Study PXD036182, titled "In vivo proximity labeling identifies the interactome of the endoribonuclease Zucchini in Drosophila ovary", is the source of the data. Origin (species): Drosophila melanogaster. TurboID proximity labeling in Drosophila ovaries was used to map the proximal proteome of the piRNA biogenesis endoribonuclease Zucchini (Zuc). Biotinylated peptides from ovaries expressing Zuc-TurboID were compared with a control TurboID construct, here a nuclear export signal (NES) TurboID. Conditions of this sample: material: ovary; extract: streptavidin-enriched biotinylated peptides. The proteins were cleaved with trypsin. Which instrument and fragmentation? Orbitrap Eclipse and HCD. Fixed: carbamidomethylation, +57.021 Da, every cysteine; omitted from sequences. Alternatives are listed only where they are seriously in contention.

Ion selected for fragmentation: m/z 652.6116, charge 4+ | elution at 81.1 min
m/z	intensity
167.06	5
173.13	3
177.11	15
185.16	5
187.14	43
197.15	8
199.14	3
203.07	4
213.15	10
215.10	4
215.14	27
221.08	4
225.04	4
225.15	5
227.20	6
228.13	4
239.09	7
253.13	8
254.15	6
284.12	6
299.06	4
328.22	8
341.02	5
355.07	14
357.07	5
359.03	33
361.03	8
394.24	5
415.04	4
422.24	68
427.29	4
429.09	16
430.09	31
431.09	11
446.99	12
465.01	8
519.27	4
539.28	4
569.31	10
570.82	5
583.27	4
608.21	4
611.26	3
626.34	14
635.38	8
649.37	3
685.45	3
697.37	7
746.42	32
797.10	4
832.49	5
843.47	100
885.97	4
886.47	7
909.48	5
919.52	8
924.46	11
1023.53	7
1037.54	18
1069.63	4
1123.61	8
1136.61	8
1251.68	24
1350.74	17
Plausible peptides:
1. TIIVTIVHDMQVVDSLPPNLFQK	90%
Chemical formula: C119H195N29O34S | Calculated monoisotopic mass: 2606.4142 Da | Mass error: +1.2 ppm | Explained intensity: 51% | Bond coverage: 10 of 22 | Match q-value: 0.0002 | Protein match: LD30155p (lost, Q9VN21) | Location: 199-221 | Species: Drosophila melanogaster | Observed mass: 2606.417 Da | Stretches of unproven order: T1-I2, T5-M10, V13-L16, N19-L20, F21-K23
Peak labels: 187.14 = a2, 199.14 = internal VV, 203.07 = internal DS, 215.10 = internal VD, 215.14 = b2, 228.13 = internal QV, 328.22 = b3, 422.24 = y3, 427.29 = b4, 569.31 = internal PPNLF, 626.34 = b11++, 649.37 = y5, 697.37 = internal PPNLFQ, 746.42 = y6, 843.47 = y7, 1123.61 = b10, 1251.68 = b11, 1350.74 = b12